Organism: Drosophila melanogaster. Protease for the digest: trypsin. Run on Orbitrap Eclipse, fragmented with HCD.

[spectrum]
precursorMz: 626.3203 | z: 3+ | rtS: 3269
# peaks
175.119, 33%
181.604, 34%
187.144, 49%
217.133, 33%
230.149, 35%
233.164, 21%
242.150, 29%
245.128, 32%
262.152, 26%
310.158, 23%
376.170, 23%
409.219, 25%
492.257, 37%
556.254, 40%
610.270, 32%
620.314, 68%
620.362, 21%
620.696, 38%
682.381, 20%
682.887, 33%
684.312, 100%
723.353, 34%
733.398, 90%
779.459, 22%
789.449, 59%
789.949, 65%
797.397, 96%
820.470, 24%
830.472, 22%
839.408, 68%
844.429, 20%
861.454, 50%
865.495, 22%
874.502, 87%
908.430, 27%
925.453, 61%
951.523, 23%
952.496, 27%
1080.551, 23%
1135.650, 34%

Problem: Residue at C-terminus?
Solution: Arginine, R.

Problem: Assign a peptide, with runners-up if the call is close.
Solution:
- TKPFMSFIQLQM[Oxidation]FSR, firm

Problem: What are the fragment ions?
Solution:
ion	m/z
y5+	684.312
y6+	797.397
y6-CH4SO+	733.398
b7+	839.408
prec-H2O+++	620.314
y7+	925.453
y7-CH4SO+	861.454
y4+	556.254
y4-CH4SO+	492.257
b2+	230.149
internal-PFMSFI	723.353
y1+	175.119
internal-PF-CO	217.133
internal-PF	245.128
internal-PFMSF	610.270
internal-IQ	242.150
b8+	952.496
y7-NH3+	908.430
y2+	262.152
y3+	409.219
internal-PFM	376.170
b9+	1080.551

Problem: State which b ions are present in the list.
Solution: b2, b7, b8 and b9.

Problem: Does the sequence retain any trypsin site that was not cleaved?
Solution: None.